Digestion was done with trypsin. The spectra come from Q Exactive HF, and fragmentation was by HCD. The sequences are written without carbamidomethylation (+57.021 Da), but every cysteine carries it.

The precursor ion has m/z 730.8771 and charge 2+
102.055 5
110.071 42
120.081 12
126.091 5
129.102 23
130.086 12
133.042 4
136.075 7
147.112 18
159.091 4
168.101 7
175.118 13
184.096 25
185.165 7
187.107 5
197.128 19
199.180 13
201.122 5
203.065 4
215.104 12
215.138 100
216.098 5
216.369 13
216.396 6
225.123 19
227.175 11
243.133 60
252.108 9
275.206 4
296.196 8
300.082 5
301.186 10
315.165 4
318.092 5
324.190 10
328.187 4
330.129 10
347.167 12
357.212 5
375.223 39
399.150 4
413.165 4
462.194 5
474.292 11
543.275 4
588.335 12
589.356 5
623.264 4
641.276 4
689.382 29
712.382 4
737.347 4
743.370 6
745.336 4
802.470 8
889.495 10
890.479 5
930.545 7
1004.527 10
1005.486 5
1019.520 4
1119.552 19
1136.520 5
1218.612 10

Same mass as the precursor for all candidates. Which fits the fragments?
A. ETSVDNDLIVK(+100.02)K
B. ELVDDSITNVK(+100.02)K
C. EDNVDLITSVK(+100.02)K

Candidate B, ELVDDSITNVK(+100.02)K.

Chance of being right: 99%
Peaks accounted for: 147.112 y1, 375.223 y2, 474.292 y3, 588.335 y4, 689.382 y5, 802.470 y6, 889.495 y7, 1004.527 y8, 1119.552 y9, 1218.612 y10, 243.133 b2, 129.102 y1-H2O, 130.086 y1-NH3, 357.212 y2-H2O, 225.123 b2-H2O, 324.190 b3-H2O, 641.276 b6-H2O, 102.055 a1, 215.138 a2, 187.107 int. VD-CO, 201.122 int. SI, 203.065 int. DS, 215.104 int. VD, 216.098 int. TN, 300.082 int. DDS-H2O, 315.165 int. TNV, 318.092 int. DDS, 328.187 int. VK(+100.02), 330.129 int. VDD, 543.275 int. TNVK(+100.02)